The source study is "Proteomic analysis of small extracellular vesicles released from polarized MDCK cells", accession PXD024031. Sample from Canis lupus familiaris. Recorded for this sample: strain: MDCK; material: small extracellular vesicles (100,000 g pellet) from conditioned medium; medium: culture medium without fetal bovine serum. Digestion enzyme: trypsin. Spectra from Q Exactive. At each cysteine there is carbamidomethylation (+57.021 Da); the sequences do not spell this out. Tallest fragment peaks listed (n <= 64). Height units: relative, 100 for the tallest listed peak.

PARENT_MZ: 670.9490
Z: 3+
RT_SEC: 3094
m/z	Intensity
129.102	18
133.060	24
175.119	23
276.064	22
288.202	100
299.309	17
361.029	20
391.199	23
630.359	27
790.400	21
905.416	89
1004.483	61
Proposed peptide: DCACSQEGVVDCGGIDLR (90%)
Monoisotopic mass: 2009.8241 Da | Precursor mass error: +0.5 ppm | Bonds covered: 7 of 17 | Stretches of unproven order: D1-C2, A3-V9, G13-D16
Assignments:
288.20 y2
905.42 y8
1004.48 y9
630.36 y6
175.12 y1
276.06 b2
790.40 y7